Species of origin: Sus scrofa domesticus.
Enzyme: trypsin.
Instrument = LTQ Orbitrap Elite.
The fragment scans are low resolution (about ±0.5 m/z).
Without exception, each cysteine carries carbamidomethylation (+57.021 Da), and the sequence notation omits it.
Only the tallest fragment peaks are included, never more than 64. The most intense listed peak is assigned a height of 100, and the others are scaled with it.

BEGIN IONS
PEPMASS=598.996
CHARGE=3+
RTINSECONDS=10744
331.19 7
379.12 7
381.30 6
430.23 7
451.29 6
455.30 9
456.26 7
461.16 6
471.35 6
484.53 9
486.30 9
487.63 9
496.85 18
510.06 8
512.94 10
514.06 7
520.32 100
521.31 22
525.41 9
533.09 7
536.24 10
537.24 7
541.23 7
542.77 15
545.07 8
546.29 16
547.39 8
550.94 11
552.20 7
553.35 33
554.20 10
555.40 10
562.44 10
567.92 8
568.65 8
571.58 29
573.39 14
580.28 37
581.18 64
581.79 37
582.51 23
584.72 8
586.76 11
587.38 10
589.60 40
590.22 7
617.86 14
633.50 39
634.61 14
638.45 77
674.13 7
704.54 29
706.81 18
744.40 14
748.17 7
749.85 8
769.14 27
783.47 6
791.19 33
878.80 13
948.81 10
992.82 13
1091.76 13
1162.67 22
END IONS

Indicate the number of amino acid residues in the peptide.
16 amino acid residues.

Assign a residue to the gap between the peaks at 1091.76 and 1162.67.
Gap 70.91: alanine (A), residue mass 71.04.

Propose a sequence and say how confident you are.
TISFIPDFAVAIPTFR (confidence 99%)

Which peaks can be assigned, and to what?
y4+ = 520.32, b12++ = 638.45, y5+ = 633.50, b11++ = 581.79, y14++ = 791.19, y6+ = 704.54, b11+ = 1162.67, y4+ M+1 = 521.31, b9++ = 496.85, b10++ = 546.29, y5+ M+1 = 634.61, b10+ = 1091.76, b5+ = 562.44, y12++ = 674.13

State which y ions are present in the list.
y4, y5, y6, y12 and y14.

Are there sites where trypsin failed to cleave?
No missed sites.

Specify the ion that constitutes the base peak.
mz=520.32; ion=y4+; description=the last 4 residues (PTFR), charge 1+

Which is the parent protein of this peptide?
Collagen alpha-3(VI) chain (COL6A3, A0A8D0XST9), residues 1176 to 1191; number of other genes with the same peptide: 97.